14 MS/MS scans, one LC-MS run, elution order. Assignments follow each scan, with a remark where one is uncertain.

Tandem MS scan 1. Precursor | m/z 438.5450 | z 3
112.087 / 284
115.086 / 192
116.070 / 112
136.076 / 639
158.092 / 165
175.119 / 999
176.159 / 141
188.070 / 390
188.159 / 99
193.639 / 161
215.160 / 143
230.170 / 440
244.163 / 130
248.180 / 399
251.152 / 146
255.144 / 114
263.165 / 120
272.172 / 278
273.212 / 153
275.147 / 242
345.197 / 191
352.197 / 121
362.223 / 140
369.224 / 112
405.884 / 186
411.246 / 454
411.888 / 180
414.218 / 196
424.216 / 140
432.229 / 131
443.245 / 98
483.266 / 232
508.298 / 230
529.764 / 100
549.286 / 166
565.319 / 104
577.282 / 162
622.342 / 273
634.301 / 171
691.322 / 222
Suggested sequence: [+229.1629]-DS[+79.9663]YGGPPRR - 98%
Peak labels:
  112.087 imm(R-17)
  136.076 imm(Y)
  158.092 y1-17
  175.119 y1
  230.170 whole tag
  263.165 y4^2
  345.197 b1
  405.884 precursor-98^3
  411.246 y3-17
  414.218 b2-98
  508.298 y4-17
  565.319 y5-17
  577.282 b3-98
  622.342 y6-17
  634.301 b4-98
  691.322 b5-98

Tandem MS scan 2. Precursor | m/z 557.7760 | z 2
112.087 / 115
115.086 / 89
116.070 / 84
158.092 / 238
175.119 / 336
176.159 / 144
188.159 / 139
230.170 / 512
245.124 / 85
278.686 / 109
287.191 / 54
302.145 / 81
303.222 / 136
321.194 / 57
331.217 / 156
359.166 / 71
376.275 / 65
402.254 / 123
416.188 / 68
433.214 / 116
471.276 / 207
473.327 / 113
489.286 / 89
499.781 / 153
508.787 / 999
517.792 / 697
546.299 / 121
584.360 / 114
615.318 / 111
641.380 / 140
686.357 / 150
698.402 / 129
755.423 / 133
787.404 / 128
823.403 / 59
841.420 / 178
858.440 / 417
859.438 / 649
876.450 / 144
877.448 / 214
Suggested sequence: [+229.1629]-TAS[+79.9663]LGGGSR - 99%
Peak labels:
  112.087 imm(R-17)
  158.092 y1-17
  175.119 y1
  230.170 whole tag
  245.124 y2-17
  302.145 y3-17
  303.222 a1
  331.217 b1
  359.166 y4-17
  402.254 b2
  416.188 y5-17
  433.214 y5
  471.276 b3-98
  508.787 precursor-98^2
  546.299 y6
  584.360 b4-98
  615.318 y7-98
  641.380 b5-98
  686.357 y8-98
  698.402 b6-98
  755.423 b7-98

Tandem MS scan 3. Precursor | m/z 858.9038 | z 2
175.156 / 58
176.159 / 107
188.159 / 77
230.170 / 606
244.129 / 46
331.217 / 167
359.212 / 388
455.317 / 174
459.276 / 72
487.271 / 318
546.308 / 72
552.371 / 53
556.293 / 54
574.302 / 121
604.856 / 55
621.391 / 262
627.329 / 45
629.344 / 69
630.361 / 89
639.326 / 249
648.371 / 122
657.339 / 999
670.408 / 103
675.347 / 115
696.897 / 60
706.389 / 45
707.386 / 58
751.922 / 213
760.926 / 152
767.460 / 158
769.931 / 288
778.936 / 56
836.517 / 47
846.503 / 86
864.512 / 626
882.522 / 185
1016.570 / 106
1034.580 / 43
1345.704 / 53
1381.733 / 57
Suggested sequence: [+229.1629]-EQST[+79.9663]PPK[+229.1629]S[+79.9663]PQ - 98%
Peak labels:
  230.170 whole tag
  244.129 y2
  331.217 a1
  359.212 b1
  455.317 int(PK[+229.1629])
  459.276 a2
  487.271 b2
  546.308 a3
  552.371 int(PPK[+229.1629])
  556.293 b3-18
  574.302 b3
  604.856 b7-98^2
  657.339 b4-98
  670.408 y4-98
  767.460 y5-98
  864.512 y6-98

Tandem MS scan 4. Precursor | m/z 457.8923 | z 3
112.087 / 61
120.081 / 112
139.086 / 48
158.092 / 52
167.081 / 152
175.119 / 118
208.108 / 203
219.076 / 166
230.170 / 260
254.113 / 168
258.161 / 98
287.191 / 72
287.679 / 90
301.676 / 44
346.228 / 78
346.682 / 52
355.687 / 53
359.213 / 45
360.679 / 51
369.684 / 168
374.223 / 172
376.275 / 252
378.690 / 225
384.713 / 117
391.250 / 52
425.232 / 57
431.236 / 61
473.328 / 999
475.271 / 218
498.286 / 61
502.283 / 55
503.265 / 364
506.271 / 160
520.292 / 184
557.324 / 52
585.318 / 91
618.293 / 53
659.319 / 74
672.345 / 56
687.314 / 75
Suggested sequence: [+229.1629]-ERSPS[+79.9663]PSFR - 98%
Peak labels:
  112.087 imm(R-17)
  120.081 imm(F)
  158.092 y1-17
  175.119 y1
  230.170 whole tag
  258.161 b2^2
  301.676 b3^2
  359.213 b1
  384.713 b5-98^2
  425.232 precursor-98^3
  498.286 b2-17
  506.271 y4
  585.318 b3-17
  672.345 y6-98

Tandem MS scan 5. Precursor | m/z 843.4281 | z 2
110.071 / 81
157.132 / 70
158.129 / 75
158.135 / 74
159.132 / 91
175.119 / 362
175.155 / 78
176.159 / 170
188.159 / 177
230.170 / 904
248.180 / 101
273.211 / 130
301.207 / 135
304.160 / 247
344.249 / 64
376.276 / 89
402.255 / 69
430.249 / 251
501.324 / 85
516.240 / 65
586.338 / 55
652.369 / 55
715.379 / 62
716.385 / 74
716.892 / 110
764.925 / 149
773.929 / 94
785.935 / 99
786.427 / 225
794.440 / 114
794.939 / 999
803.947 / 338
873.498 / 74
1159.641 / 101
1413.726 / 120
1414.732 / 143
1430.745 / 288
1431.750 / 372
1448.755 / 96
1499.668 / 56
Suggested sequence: [+229.1629]-AEVGEK[+229.1629]T[+79.9663]EER - 99%
Peak labels:
  175.119 y1
  230.170 whole tag
  273.211 a1
  301.207 b1
  304.160 y2
  402.255 a2
  430.249 b2
  501.324 a3
  516.240 y4-98
  586.338 b4
  715.379 b5
  794.440 precursor-98^2
  873.498 y5-98

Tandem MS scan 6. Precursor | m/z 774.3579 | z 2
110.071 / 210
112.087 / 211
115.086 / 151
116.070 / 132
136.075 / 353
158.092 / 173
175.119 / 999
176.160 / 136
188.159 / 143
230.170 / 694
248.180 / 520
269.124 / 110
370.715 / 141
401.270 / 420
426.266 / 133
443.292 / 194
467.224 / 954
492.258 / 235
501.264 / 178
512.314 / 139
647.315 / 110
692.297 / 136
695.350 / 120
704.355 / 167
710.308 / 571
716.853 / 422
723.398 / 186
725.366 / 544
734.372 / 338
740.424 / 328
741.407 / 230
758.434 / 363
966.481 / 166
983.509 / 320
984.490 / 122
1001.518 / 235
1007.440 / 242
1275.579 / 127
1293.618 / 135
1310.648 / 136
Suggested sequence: [+229.1629]-GRS[+79.9663]IDQDYER - 99%
Peak labels:
  112.087 imm(R-17)
  136.075 imm(Y)
  158.092 y1-17
  175.119 y1
  230.170 whole tag
  370.715 b5-98^2
  426.266 b2-17
  443.292 b2
  467.224 y3
  492.258 b7-98^2
  512.314 b3-98
  692.297 y5-18
  710.308 y5
  725.366 precursor-98^2
  740.424 b5-98
  983.509 b7-98
  1007.440 y8-98

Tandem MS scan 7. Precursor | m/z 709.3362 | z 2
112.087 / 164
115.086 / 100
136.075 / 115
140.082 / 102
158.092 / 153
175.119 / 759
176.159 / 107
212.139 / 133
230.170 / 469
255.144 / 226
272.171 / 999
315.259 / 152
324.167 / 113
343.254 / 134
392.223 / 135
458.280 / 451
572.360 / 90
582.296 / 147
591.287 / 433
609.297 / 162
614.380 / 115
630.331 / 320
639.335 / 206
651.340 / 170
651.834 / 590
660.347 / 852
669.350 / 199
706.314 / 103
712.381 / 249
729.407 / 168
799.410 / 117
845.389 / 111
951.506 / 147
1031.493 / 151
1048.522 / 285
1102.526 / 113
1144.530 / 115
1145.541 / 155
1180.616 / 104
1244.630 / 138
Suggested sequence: [+229.1629]-IDRDSYS[+79.9663]PR - 98%
Peak labels:
  112.087 imm(R-17)
  136.075 imm(Y)
  158.092 y1-17
  175.119 y1
  230.170 whole tag
  255.144 y2-17
  272.171 y2
  315.259 a1
  343.254 b1
  458.280 b2
  591.287 y5-98
  614.380 b3
  660.347 precursor-98^2
  706.314 y6-98
  712.381 b4-17
  729.407 b4
  799.410 b5-17
  1048.522 b7-98

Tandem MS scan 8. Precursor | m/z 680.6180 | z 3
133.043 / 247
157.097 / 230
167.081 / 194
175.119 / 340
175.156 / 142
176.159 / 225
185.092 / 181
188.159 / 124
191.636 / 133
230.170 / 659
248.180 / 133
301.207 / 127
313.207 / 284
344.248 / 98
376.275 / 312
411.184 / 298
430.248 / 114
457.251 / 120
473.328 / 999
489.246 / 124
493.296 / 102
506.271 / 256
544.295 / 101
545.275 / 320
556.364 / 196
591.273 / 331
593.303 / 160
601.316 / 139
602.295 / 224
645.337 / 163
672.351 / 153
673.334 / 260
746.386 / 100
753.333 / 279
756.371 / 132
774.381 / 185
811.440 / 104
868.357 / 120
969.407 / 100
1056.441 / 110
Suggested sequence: [+229.1629]-T[+79.9663]PTC[+57.0215]QSSTDC[+57.0215]SPYAR - 99%
Peak labels:
  133.043 imm(C(cam))
  175.119 y1
  230.170 whole tag
  411.184 b1
  489.246 y4-17
  506.271 y4
  591.273 b3-18
  593.303 y5
  753.333 y6
  868.357 y7
  969.407 y8
  1056.441 y9

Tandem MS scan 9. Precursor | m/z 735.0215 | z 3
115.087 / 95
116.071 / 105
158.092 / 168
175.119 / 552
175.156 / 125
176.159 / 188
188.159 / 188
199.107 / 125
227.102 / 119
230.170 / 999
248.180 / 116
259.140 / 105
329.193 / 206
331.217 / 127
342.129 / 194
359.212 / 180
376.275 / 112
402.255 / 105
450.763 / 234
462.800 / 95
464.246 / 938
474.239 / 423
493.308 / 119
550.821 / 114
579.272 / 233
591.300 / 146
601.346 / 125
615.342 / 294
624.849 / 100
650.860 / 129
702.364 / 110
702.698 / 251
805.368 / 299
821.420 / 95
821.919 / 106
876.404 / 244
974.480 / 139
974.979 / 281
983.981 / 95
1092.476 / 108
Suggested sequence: [+229.1629]-EDK[+229.1629]S[+79.9663]LSEAPEDTSTR - 98%
Peak labels:
  158.092 y1-17
  175.119 y1
  199.107 int(PE-28)
  227.102 int(PE)
  230.170 whole tag
  259.140 y2-17
  331.217 a1
  342.129 int(PED)
  359.212 b1
  450.763 b4-98^2
  464.246 y4
  474.239 b2
  550.821 b6-98^2
  579.272 y5
  591.300 b6-17^2
  615.342 b7-98^2
  650.860 b8-98^2
  702.364 precursor-98^3
  702.698 precursor-98^3 M+1
  805.368 y7
  821.420 b11-98^2
  821.919 b11-98^2 M+1
  876.404 y8
  1092.476 y10

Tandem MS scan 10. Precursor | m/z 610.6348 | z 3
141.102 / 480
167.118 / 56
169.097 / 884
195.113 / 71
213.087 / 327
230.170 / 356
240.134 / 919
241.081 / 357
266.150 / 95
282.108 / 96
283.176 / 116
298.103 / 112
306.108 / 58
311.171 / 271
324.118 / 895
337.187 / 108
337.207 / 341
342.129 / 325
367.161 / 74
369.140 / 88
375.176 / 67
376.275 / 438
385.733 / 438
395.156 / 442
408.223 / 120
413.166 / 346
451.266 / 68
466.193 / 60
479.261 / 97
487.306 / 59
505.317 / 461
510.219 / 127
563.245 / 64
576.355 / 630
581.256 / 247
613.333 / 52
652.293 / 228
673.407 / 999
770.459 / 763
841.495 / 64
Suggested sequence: [+42.0106]-S[+79.9663]ETAPAAPAAAPPAEK[+229.1629] - 70%; else [+42.0106]-SET[+79.9663]APAAPAAAPPAEK[+229.1629] - 30%
Peak labels for the leading candidate:
  141.102 int(AP-28)
  167.118 int(PP-28)
  169.097 int(AP)
  195.113 int(PP)
  230.170 whole tag
  240.134 int(APA)
  241.081 b2-98
  266.150 int(APP)
  311.171 int(APAA)
  337.187 int(PAAP)
  337.207 y4^2
  342.129 b3-98
  376.275 y1
  385.733 y5^2
  408.223 int(PAAPA)
  413.166 b4-98
  479.261 int(PAAPAA)
  487.306 y2-18
  505.317 y2
  510.219 b5-98
  576.355 y3
  581.256 b6-98
  652.293 b7-98
  673.407 y4
  770.459 y5
  841.495 y6

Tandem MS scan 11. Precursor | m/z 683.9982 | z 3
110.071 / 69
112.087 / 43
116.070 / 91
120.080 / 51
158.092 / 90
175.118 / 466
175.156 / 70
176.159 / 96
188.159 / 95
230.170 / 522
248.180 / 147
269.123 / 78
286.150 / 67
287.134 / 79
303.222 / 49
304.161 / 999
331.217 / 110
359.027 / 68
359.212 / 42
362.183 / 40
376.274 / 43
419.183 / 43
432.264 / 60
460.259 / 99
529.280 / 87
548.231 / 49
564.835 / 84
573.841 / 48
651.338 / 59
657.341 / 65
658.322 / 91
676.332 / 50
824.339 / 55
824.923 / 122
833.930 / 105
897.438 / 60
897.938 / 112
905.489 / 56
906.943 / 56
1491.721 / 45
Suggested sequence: [+229.1629]-TES[+79.9663]ELK[+229.1629]FEEDER - 99%
Peak labels:
  112.087 imm(R-17)
  120.080 imm(F)
  158.092 y1-17
  175.118 y1
  230.170 whole tag
  286.150 y2-18
  287.134 y2-17
  303.222 a1
  304.161 y2
  331.217 b1
  419.183 y3
  432.264 a2
  460.259 b2
  529.280 b3-98
  548.231 y4
  564.835 b6-98^2
  651.338 precursor-98^3
  658.322 b4-98
  824.339 y6
  824.923 b10-98^2

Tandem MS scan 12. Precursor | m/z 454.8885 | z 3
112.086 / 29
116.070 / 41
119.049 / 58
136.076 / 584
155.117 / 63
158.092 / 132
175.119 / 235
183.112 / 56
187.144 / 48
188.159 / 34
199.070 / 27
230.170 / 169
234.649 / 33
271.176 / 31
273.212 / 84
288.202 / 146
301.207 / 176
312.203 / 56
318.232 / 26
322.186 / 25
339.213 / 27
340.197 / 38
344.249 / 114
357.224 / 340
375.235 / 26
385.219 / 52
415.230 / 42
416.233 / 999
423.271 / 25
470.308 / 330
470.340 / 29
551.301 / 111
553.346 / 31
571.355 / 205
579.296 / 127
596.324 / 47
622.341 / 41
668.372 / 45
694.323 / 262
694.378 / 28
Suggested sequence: [+229.1629]-ADYDTLS[+79.9663]LR - 95%
Peak labels:
  112.086 imm(R-17)
  136.076 imm(Y)
  158.092 y1-17
  175.119 y1
  230.170 whole tag
  271.176 y2-17
  273.212 a1
  288.202 y2
  301.207 b1
  357.224 y3-98
  416.233 b2
  470.308 y4-98
  551.301 a3
  571.355 y5-98
  579.296 b3
  694.323 b4

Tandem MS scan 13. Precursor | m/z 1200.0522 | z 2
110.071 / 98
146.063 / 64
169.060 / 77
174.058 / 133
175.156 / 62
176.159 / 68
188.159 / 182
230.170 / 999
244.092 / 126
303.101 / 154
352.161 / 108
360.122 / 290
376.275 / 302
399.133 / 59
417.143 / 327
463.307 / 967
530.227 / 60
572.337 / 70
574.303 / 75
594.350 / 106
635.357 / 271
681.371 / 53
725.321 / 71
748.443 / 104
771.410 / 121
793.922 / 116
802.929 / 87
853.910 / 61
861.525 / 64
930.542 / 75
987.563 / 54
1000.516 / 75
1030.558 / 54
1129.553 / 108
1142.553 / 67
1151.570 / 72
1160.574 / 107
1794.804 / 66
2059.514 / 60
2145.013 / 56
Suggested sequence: [+42.0106]-MEGGLADGEPDRTS[+79.9663]LLGDSK[+229.1629] - 75%; else [+42.0106]-MEGGLADGEPDRT[+79.9663]SLLGDSK[+229.1629] - 25%
Peak labels for the leading candidate:
  146.063 a1
  174.058 b1
  230.170 whole tag
  244.092 int(EGG)
  303.101 b2
  360.122 b3
  376.275 y1
  399.133 b4-18
  417.143 b4
  463.307 y2
  530.227 b5
  635.357 y4
  748.443 y5
  861.525 y6
  930.542 y7-98

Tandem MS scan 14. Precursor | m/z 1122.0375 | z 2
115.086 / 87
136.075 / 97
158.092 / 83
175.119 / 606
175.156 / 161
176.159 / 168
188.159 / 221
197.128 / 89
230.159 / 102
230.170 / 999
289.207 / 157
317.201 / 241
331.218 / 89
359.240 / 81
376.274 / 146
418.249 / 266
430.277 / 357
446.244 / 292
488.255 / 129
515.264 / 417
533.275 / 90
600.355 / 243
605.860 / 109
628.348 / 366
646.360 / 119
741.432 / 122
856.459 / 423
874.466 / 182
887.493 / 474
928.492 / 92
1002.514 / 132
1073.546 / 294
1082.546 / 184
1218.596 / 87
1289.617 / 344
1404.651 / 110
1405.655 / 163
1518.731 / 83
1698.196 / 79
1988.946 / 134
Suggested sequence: [+229.1629]-SES[+79.9663]LIDASEDSQLEAAIR - 99%
Peak labels:
  158.092 y1-17
  175.119 y1
  230.170 whole tag
  289.207 a1
  317.201 b1
  359.240 y3
  418.249 a2
  430.277 y4
  446.244 b2
  515.264 b3-98
  628.348 b4-98
  741.432 b5-98
  856.459 b6-98
  887.493 y8
  1002.514 y9
  1218.596 y11
  1289.617 y12
  1404.651 y13
  1405.655 y13 M+1

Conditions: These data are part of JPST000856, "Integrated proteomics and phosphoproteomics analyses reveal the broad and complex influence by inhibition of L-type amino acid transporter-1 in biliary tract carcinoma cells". The sample under study is from Homo sapiens. Conditions of this sample: strain: KKU-213; material: biliary tract cancer cells; extract: IMAC phosphopeptide enrichment. Peptides were generated by digestion with trypsin. Instrument for these spectra: Q Exactive.